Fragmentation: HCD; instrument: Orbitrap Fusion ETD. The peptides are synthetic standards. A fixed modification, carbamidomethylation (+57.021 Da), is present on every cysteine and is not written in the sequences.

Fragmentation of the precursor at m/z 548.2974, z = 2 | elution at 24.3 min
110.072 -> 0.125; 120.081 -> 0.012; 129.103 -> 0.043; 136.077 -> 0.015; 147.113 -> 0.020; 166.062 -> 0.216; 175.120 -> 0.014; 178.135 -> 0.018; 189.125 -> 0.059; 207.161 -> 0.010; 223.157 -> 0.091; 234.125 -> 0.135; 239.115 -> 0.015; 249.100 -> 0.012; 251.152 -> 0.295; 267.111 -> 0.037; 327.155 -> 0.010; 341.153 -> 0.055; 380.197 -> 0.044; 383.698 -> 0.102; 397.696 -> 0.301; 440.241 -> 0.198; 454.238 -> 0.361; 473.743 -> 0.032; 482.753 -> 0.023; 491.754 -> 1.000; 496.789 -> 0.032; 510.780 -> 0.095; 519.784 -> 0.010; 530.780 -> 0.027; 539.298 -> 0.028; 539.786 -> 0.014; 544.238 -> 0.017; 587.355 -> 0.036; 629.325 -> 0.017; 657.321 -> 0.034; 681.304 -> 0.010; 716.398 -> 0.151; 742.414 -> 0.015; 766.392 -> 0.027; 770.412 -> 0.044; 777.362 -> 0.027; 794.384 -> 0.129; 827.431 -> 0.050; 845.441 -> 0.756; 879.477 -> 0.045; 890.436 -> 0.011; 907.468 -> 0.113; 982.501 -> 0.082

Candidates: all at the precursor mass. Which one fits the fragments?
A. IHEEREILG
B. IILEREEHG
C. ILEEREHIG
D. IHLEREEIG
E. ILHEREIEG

A: IHEEREILG. The counts of b and y ions that match are 13 for A, 3 for B, 7 for C, 8 for D and 3 for E.

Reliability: confident, 99%
Peak assignments: 189.125 y2, 587.355 y5, 716.398 y6, 845.441 y7, 982.501 y8, 491.754 y8++, 251.152 b2, 380.197 b3, 794.384 b6, 397.696 b6++, 907.468 b7, 454.238 b7++, 510.780 b8++, 827.431 y7-H2O, 482.753 y8-H2O++, 777.362 b6-NH3, 890.436 b7-NH3, 223.157 a2, 766.392 a6, 879.477 a7, 539.786 precursor-NH3++, 239.115 HE-CO internal, 249.100 HE-H2O internal, 267.111 HE internal, 544.238 EERE internal, 110.072 immonium H